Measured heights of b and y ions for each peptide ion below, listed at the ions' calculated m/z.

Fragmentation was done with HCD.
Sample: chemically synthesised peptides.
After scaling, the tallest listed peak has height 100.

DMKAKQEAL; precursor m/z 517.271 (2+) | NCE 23
394.237   33 "y7++"
451.724   67 "b8++"
459.758   100 "y8++"
659.372   33 "y6"
787.467   17 "y7"

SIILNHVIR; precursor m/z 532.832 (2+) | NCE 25
175.119   9 "y1"
201.123   45 "b2"
288.203   8 "y2"
314.207   33 "b3"
319.690   4 "y5++"
376.232   18 "y6++"
387.271   7 "y3"
427.292   6 "b4"
432.774   100 "y7++"
489.316   5 "y8++"
524.330   36 "y4"
541.334   1 "b5"
638.373   43 "y5"
678.393   3 "b6"
751.457   52 "y6"
777.462   5 "b7"
864.541   50 "y7"
890.546   5 "b8"

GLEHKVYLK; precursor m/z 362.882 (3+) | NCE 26
147.113   67 "y1"
171.113   33 "b2"
260.197   31 "y2"
261.668   2 "y4++"
325.715   8 "y5++"
332.692   6 "b6++"
394.245   100 "y6++"
414.224   6 "b7++"
423.260   52 "y3"
437.214   8 "b4"
458.766   75 "y7++"
470.766   4 "b8++"
515.308   13 "y8++"
522.329   40 "y4"
565.309   12 "b5"
650.424   48 "y5"
664.378   8 "b6"
787.482   4 "y6"
827.441   4 "b7"

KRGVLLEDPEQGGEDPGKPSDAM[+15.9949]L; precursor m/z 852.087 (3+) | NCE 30
132.102   3 "y1"
277.692   1 "b5++"
279.137   11 "y2"
285.203   3 "b2"
334.234   1 "b6++"
350.174   3 "y3"
398.756   4 "b7++"
441.293   5 "b4"
456.269   23 "b8++"
466.231   7 "y9++"
504.795   4 "b9++"
554.377   9 "b5"
569.317   14 "b10++"
633.346   15 "b11++"
649.286   34 "y6"
661.857   7 "b12++"
667.461   9 "b6"
690.367   5 "b13++"
754.889   10 "b14++"
777.381   3 "y7"
796.504   19 "b7"
812.402   25 "b15++"
822.365   10 "y16++"
834.403   6 "y8"
889.439   2 "b17++"
911.531   100 "b8"
931.455   47 "y9"
953.487   4 "b18++"
1046.482   8 "y10"
1103.043   2 "b21++"
1137.626   15 "b10"
1175.525   1 "y11"
1232.546   3 "y12"
1265.685   3 "b11"
1289.568   8 "y13"

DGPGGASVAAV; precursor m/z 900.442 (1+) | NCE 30
189.123   7 "y2"
260.160   9 "y3"
270.108   4 "b3"
327.130   10 "b4"
384.151   33 "b5"
446.261   5 "y5"
455.188   100 "b6"
542.221   52 "b7"
641.289   60 "b8"
712.326   72 "b9"
728.394   32 "y9"
783.363   42 "b10"
785.415   4 "y10"

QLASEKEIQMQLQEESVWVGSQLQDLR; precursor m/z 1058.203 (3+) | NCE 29
175.119   8 "y1"
242.150   13 "b2"
288.203   25 "y2"
313.187   5 "b3"
403.230   10 "y3"
514.275   3 "b9++"
529.262   3 "b5"
531.289   10 "y4"
579.795   2 "b10++"
601.320   2 "y10++"
643.824   7 "b11++"
644.373   11 "y5"
657.357   2 "b6"
700.366   5 "b12++"
764.395   5 "b13++"
772.431   6 "y6"
786.399   5 "b7"
828.917   5 "b14++"
859.463   18 "y7"
893.438   3 "b15++"
899.483   14 "b8"
916.485   100 "y8"
936.954   3 "b16++"
986.488   1 "b17++"
1015.553   46 "y9"
1027.542   9 "b9"
1079.528   3 "b18++"
1129.062   2 "b19++"
1158.582   10 "b10"
1201.632   67 "y10"
1286.641   8 "b11"
1300.701   9 "y11"
1387.733   14 "y12"
1399.725   6 "b12"
1516.775   6 "y13"
1527.784   3 "b13"
1645.818   4 "y14"
1773.877   2 "y15"

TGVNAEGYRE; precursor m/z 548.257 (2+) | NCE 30
159.076   28 "b2"
258.145   20 "b3"
304.162   5 "y2"
372.188   9 "b4"
419.688   4 "y7++"
443.225   6 "b5"
467.225   5 "y3"
469.222   4 "y8++"
474.730   2 "b9++"
524.246   53 "y4"
572.267   1 "b6"
653.289   53 "y5"
724.326   48 "y6"
838.369   100 "y7"
937.437   11 "y8"
994.459   8 "y9"

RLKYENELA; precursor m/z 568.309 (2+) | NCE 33
203.139   38 "y2"
270.192   30 "b2"
345.700   8 "b5++"
398.287   24 "b3"
402.722   21 "b6++"
467.243   100 "b7++"
523.785   74 "b8++"
561.351   20 "b4"
690.393   52 "b5"
804.436   36 "b6"
933.479   97 "b7"

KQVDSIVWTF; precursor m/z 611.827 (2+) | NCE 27
166.086   37 "y1"
267.134   77 "y2"
356.229   5 "b3"
385.724   4 "b7++"
453.213   15 "y3"
471.256   7 "b4"
478.764   9 "b8++"
529.287   11 "b9++"
552.282   1 "y4"
558.288   5 "b5"
671.372   34 "b6"
770.441   100 "b7"
956.520   58 "b8"
1057.568   17 "b9"

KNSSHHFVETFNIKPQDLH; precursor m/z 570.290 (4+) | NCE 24
156.077   50 "y1"
269.161   67 "y2"
346.167   33 "b6++"
419.701   33 "b7++"
469.236   17 "b8++"
554.268   33 "b5"
575.630   50 "y14+++"
609.299   83 "y5"
670.666   100 "b17+++"
671.344   67 "y11++"
708.360   17 "b18+++"
714.836   50 "b12++"
717.352   67 "y18+++"
720.878   33 "y12++"
771.378   33 "b13++"
794.412   33 "y13++"

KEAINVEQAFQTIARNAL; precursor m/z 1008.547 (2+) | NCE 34
258.145   74 "b2"
317.182   4 "y3"
329.182   97 "b3"
442.266   100 "b4"
473.283   40 "y4"
492.261   4 "b9++"
544.320   100 "y5"
556.309   35 "b5"
655.377   68 "b6"
657.404   53 "y6"
758.452   78 "y7"
784.420   34 "b7"
850.460   16 "b15++"
886.510   62 "y8"
907.481   9 "b16++"
912.479   21 "b8"
943.000   21 "b17++"
983.516   16 "b9"
1033.579   93 "y9"
1104.616   97 "y10"
1130.584   7 "b10"
1232.675   87 "y11"
1258.643   9 "b11"
1361.717   98 "y12"
1460.786   38 "y13"
1574.828   41 "y14"
1687.913   6 "y15"
1758.950   4 "y16"